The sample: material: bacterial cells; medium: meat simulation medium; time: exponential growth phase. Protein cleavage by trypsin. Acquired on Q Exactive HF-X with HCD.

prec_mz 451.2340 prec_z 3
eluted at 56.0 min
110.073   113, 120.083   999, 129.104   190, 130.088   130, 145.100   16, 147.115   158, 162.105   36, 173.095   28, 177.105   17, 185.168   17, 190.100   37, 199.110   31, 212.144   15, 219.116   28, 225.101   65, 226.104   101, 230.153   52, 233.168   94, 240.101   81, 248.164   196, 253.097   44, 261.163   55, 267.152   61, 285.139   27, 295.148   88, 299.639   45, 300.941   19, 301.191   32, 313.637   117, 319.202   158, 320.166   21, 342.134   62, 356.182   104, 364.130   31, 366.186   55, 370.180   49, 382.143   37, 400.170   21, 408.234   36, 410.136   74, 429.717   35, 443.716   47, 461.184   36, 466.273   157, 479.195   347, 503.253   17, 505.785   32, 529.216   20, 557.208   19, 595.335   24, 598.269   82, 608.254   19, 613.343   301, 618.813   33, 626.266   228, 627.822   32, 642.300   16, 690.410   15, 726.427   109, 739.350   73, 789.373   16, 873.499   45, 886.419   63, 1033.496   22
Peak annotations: 147.115 y(1) +K, 248.164 y(2) +T, 319.202 y(3) +A, 466.273 y(4) +F, 613.343 y(5) +F, 726.427 y(6) +I, 873.499 y(7) +F, 505.785 y(8)++ +H, 627.822 y(10)++ +ED, 342.134 b(3) +PED, 479.195 b(4) +H, 240.101 b(4)++, 626.266 b(5) +F, 313.637 b(5)++, 739.350 b(6) +I, 370.180 b(6)++, 886.419 b(7) +F, 443.716 b(7)++, 1033.496 b(8) +F, 129.104 y(1)-H2O, 130.088 y(1)-NH3, 230.153 y(2)-H2O, 301.191 y(3)-H2O, 595.335 y(5)-H2O, 618.813 y(10)-H2O++, 461.184 b(4)-H2O, 608.254 b(5)-H2O, 199.110 a(2), 598.269 a(5), 145.100 internal-AT-CO, 173.095 internal-AT, 219.116 internal-FA, 225.101 internal-DH-CO, 233.168 internal-FI-CO, 253.097 internal-DH, 261.163 internal-FI, 267.152 internal-FF-CO, 285.139 internal-HF, 295.148 internal-FF, 320.166 internal-FAT, 364.130 internal-EDH-H2O, 366.186 internal-FFA, 382.143 internal-EDH, 400.170 internal-DHF, 408.234 internal-FIF, 110.073 H immonium, 120.083 F immonium
Best match: PEDHFIFFATK 99%
Mods: none; Calculated monoisotopic mass: 1350.6608 Da; Intensity explained: 89%; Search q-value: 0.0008; Protein's organism: Brochothrix thermosphacta; Neutral mass: 1350.680 Da; Termini: one end was not made by the enzyme; Residues the ladder does not order: E2-D3